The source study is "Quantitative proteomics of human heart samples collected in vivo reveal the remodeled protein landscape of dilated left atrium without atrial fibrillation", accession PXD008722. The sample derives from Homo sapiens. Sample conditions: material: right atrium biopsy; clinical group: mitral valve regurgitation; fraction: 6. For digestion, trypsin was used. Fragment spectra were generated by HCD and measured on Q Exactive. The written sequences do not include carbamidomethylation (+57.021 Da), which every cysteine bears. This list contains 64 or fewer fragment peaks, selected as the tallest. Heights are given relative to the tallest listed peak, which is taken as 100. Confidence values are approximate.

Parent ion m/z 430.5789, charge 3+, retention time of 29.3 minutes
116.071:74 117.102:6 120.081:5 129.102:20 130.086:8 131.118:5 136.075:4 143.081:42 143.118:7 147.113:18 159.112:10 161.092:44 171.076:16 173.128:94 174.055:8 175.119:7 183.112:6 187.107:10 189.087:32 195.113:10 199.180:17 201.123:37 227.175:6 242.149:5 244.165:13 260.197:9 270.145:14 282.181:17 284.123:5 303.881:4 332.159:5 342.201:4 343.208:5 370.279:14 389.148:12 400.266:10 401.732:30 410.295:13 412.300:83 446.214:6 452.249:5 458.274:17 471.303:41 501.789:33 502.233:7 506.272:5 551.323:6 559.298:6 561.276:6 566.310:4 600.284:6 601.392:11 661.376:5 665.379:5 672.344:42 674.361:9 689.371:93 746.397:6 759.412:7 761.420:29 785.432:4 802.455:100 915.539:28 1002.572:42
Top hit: STVSLIW[Dioxidation]ARPK, probability 90%
Mods: dioxidation on W7
Mass error: +0.7 ppm
Share of listed intensity explained: 64%
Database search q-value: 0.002
Species: Homo sapiens
Ions assigned:
116.071 74 none
117.102 6 none
120.081 5 none
129.102 20 y1-18
130.086 8 y1-17
131.118 5 none
136.075 4 none
143.081 42 none
143.118 7 none
147.113 18 y1
159.112 10 internal VS-28
161.092 44 a2
171.076 16 b2-18
173.128 94 internal TV-28
174.055 8 none
175.119 7 none
183.112 6 internal TV-18
187.107 10 internal VS
189.087 32 b2
195.113 10 none
199.180 17 internal LI-28
201.123 37 internal TV
227.175 6 internal LI
242.149 5 none
244.165 13 y2
260.197 9 none
270.145 14 b3-18
282.181 17 none
284.123 5 none
303.881 4 none
332.159 5 internal IW[Dioxidation]
342.201 4 none
343.208 5 none
370.279 14 none
389.148 12 none
400.266 10 y3
401.732 30 y6(2+)
410.295 13 none
412.300 83 none
446.214 6 internal W[Dioxidation]AR
452.249 5 none
458.274 17 y7(2+)
471.303 41 y4
501.789 33 y8(2+)
502.233 7 none
506.272 5 none
551.323 6 y9(2+)
559.298 6 internal IW[Dioxidation]AR
561.276 6 none
566.310 4 none
600.284 6 none
601.392 11 none
661.376 5 none
665.379 5 none
672.344 42 y5-17
674.361 9 none
689.371 93 y5
746.397 6 none
759.412 7 none
761.420 29 none
785.432 4 y6-17
802.455 100 y6
915.539 28 y7
1002.572 42 y8